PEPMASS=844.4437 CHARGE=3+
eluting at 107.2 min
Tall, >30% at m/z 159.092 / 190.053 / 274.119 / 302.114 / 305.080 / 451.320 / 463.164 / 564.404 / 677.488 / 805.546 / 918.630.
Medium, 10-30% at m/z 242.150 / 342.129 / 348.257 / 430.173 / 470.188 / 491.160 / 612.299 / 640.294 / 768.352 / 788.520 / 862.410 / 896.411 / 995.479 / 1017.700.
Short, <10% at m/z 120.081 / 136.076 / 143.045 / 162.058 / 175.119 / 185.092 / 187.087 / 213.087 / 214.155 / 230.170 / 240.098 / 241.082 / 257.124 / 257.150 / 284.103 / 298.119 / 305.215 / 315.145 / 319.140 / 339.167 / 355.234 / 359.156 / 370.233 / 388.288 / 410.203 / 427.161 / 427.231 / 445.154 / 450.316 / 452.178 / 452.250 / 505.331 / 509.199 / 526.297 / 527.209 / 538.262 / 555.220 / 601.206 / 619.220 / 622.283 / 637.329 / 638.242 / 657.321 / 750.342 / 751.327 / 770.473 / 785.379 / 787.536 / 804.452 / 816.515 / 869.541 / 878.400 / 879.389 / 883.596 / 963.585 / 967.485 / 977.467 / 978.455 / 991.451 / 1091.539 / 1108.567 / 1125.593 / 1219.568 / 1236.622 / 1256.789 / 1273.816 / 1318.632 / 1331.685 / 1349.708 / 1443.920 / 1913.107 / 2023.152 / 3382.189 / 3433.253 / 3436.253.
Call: [Acetyl]-M[Oxidation]DWQPDEQGLQQVLQLLK[TMTpro]
Probability correct: 99%
Formula: C106[13C]7H180N26[15N]2O35S
Precursor error: +1.2 ppm
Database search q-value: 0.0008
Protein: Transportin 2 (Tnpo2, D3ZER6)
Organism: Rattus norvegicus
Order not fixed by the main ion series: P5-Q8, G9-L10
Fragment ions: y_1 (451.320), y_2 (564.404), y_3 (677.488), y_4 (805.546), y_5 (918.630), y_6 (1017.700), y_8 (1273.816), y_10 (1443.920), y_14 (1913.107), b_1 (190.053), b_2 (305.080), b_3 (491.160), b_4 (619.220), y_4-H2O (787.536), y_4-NH3 (788.520), y_8-NH3 (1256.789), y_15-H2O (2023.152), b_2-CH4SO (241.082), b_3-CH4SO (427.161), b_4-CH4SO (555.220), b_4-H2O (601.206), a_1 (162.058), a_3 (463.164), int. PD-CO (185.092), int. PD (213.087), int. LQ-CO (214.155), int. LQ (242.150), int. QQ (257.124), int. DW-CO (274.119), int. DW (302.114), int. WQ (315.145), int. PDE (342.129), int. LQL (355.234), int. QGLQ (427.231), int. DWQ (430.173), int. QPDE (470.188), int. PDEQG (527.209), int. PDEQGL (640.294), Imm-W (159.092), intact tag (305.215)

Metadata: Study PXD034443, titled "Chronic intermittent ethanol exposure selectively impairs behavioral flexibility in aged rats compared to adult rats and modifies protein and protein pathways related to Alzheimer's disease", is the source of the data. Sample organism: Rattus norvegicus. Young adult (8 weeks) and aged (70 weeks) rats received ethanol or water by gavage every other day ten times, then were tested for spatial memory and behavioral flexibility. Hippocampal proteomes and phosphoproteomes were compared between ethanol- and water-treated rats within each age group using TMTpro multiplexing, with one plex per age group fractionated into many runs. Sample details: material: hippocampus; time: aged (70 weeks old at start); tmt mix: ethanol gavage and water gavage rats; fraction: 17. Digestion protease: trypsin. Acquired on Q Exactive HF.